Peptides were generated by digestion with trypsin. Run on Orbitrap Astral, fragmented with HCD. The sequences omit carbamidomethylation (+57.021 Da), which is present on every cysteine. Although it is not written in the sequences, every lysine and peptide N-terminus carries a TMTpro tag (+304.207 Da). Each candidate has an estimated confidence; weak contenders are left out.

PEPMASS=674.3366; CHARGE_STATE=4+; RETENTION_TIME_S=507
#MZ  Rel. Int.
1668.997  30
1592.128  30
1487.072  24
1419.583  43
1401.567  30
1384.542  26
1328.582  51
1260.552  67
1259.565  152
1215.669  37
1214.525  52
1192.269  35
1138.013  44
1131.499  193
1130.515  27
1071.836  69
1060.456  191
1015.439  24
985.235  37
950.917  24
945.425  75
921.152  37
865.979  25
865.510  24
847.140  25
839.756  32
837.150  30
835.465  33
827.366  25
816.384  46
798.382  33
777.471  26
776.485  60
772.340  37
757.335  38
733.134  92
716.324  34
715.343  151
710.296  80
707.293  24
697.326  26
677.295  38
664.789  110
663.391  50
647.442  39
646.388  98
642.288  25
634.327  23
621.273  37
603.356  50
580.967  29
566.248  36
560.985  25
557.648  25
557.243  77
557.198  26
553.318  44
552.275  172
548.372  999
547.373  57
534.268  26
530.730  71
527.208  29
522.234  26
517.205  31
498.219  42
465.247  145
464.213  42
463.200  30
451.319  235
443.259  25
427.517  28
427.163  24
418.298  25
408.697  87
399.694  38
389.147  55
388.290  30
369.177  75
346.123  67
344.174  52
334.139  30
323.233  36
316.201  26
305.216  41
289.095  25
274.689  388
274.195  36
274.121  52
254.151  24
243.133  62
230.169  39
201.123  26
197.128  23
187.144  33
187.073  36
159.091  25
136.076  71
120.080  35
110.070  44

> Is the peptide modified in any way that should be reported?
None.

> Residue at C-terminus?
That is lysine (K).

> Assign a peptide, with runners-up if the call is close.
CSYTEDAQCIDGTIEVPK (confidence 99%)

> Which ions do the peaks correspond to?
immonium Y = 136.076, int. DA = 187.073, int. VP = 197.128, int. IE = 243.133, int. CI = 274.121, y2^2 = 274.689, int. QC = 289.095, intact tag = 305.216, int. TED = 346.123, int. CID = 389.147, y1 = 451.319, b1 = 465.247, int. QCID = 517.205, b2-H2O = 534.268, y2 = 548.372, b2 = 552.275, y3 = 647.442, b3-H2O = 697.326, b3 = 715.343, y4 = 776.485, b4-H2O = 798.382, b4 = 816.384, b5 = 945.425, b6 = 1060.456, b7 = 1131.499, b8 = 1259.565, b9-H2O = 1401.567, b9 = 1419.583

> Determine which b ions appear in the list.
b1, b2, b3, b4, b5, b6, b7, b8 and b9.

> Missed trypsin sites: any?
No.

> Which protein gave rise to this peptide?
Beta-2-glycoprotein 1 (APOH, P02749), residues 307 to 324.

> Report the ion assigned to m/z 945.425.
Identity of m/z 945.425: b5 - the first 5 residues (CSYTE), charge 1+.